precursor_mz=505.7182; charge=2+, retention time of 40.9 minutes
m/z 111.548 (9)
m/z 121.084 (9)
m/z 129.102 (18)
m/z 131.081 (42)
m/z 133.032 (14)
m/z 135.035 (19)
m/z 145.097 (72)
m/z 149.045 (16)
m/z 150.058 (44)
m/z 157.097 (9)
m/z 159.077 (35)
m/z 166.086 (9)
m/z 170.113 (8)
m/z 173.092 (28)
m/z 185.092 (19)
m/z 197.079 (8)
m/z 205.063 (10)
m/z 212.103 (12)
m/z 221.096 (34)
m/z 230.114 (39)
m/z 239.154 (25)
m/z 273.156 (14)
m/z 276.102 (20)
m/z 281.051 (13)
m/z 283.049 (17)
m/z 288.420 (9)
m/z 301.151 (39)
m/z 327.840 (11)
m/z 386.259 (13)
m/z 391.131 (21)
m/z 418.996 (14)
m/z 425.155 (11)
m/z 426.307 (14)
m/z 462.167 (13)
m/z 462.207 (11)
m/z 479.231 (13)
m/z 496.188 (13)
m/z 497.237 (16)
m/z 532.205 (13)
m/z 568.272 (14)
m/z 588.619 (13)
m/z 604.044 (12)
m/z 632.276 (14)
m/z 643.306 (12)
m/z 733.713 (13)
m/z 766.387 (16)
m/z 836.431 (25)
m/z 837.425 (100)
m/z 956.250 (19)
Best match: SAAAVDAGM(ox)AM [99%]
Calculated monoisotopic mass: 1009.4209 Da; Precursor mass error: +1.0 ppm; Matched intensity: 37%; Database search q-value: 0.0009; Residues whose order the peaks leave open: S1-A2, V5-D6
Assignments: a2 131.08 | y1 150.06 | b2 159.08 | b3-H2O 212.10 | y2 221.10 | b3 230.11 | a4 273.16 | internal AGM(ox) 276.10 | b4 301.15 | internal DAGM(ox) 391.13 | y4 425.16 | y5 496.19 | b6-H2O 497.24 | b7-H2O 568.27 | b8 643.31

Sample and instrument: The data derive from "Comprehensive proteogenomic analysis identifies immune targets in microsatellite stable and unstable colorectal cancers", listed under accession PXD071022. Origin (species): Homo sapiens. Recorded for this sample: material: primary tumor tissue (rectum); clinical group: rectum adenocarcinoma; extract: HLA class I peptides (W6/32 immunoprecipitation). Digestion protocol: none (no protease). Measurements were performed with Orbitrap Ascend as the instrument.